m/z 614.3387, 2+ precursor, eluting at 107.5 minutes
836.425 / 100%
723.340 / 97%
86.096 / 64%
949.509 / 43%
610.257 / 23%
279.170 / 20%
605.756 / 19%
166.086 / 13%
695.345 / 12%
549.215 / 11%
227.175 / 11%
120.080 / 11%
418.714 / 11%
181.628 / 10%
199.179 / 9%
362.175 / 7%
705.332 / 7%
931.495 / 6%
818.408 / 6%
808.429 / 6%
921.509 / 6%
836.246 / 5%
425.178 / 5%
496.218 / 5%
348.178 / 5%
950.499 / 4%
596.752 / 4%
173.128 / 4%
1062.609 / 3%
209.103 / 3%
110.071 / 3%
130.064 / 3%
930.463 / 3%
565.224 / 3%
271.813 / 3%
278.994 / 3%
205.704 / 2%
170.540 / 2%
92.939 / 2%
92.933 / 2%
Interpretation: AHTDAGGIILLF [likely]; AHTDAGGLILLF [unlikely]
Mass alone cannot separate the I and L versions.
Precursor neutral mass: 1226.663 Da
Peak assignments (first sequence): y1 = 166.086 | y2 = 279.170 | b2 = 209.103 | b4 = 425.178 | b5 = 496.218 | b7 = 610.257 | b8 = 723.340 | b8(2+) = 362.175 | b9 = 836.425 | b9(2+) = 418.714 | b10 = 949.509 | b8-H2O = 705.332 | b9-H2O = 818.408 | b10-H2O = 931.495 | a8 = 695.345 | a9 = 808.429 | a10 = 921.509 | internal II-CO = 199.179 | internal II = 227.175 | imm. L/I = 86.096 | imm. H = 110.071 | imm. F = 120.080

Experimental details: Sampled organism(s): Arabidopsis thaliana. Immunoprecipitation of tagged DCS proteins, on-bead Lys-C/trypsin digestion, StageTip cleanup; Easy-nLC 1200 with a 35 cm C18 column, 75 min gradient; Orbitrap Eclipse DDA with HCD fragmentation and ion-trap MS2. Experimental condition: genotype: DCS1 overexpression (YFP tag); treatment: immunoprecipitation bait DCS1 (YFP tag). The digest was prepared with trypsin. Precursors were fragmented using HCD.